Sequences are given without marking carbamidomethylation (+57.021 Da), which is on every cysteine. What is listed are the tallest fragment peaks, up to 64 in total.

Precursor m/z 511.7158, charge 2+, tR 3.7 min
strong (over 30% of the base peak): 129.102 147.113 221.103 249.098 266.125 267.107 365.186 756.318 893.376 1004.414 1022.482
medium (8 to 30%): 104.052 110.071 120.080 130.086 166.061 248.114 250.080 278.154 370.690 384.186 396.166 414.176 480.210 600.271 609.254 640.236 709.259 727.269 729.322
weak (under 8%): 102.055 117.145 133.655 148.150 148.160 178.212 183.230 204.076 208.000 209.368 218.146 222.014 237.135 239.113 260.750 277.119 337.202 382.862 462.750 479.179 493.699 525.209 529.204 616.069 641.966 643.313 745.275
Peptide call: EHFEDSMK
Match confidence: secure, 99%
Modified residues: none
Calculated monoisotopic mass: 1021.4175 Da
Matched intensity: 62%
Precursor neutral mass: 1021.417 Da
Order not fixed by the main ion series: none
Fragment annotation: {"y(1)": 147.113, "y(2)": 278.154, "y(3)": 365.186, "y(4)": 480.210, "y(5)": 609.254, "y(6)": 756.318, "y(7)": 893.376, "b(2)": 267.107, "b(3)": 414.176, "b(6)": 745.275, "y(1)-H2O": 129.102, "y(1)-NH3": 130.086, "b(2)-H2O": 249.098, "b(3)-H2O": 396.166, "b(4)-H2O": 525.209, "b(5)-H2O": 640.236, "b(6)-H2O": 727.269, "a(1)": 102.055, "a(2)": 239.113, "int FE": 277.119, "int HFED": 529.204, "immonium M": 104.052, "immonium H": 110.071, "immonium F": 120.080}

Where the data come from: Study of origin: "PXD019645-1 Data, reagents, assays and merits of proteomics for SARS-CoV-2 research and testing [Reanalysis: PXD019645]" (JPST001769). The proteins were cleaved with trypsin. Which instrument? Orbitrap Fusion Lumos.